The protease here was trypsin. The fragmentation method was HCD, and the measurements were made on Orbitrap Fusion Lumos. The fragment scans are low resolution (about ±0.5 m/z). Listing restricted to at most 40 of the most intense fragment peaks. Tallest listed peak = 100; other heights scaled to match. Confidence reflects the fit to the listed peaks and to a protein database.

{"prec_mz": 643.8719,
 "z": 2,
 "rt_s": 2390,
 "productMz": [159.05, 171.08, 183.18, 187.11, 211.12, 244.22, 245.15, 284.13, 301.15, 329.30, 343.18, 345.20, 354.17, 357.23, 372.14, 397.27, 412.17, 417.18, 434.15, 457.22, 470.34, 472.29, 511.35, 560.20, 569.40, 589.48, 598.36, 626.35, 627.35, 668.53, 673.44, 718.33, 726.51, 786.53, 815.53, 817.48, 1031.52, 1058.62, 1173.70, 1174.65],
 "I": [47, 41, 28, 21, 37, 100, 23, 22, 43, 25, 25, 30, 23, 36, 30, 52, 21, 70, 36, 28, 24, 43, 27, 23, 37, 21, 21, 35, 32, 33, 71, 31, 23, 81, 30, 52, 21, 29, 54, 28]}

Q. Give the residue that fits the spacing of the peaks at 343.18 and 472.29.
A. The spacing comes out at 129.11. That corresponds to glutamate (E), residue mass 129.04.

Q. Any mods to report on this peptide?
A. None to report.

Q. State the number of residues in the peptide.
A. A total of 12 residues.

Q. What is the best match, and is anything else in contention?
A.
* LGGDEFVVLLPK: high

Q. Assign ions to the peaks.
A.
mz,ion
171.08,b2
244.22,y2
343.18,b4
357.23,y3
470.34,y4
472.29,b5
569.40,y5
668.53,y6
718.33,b7
815.53,y7
817.48,b8
1173.70,y11
1174.65,y11 isotope

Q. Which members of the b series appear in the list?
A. b2, b4, b5, b7 and b8.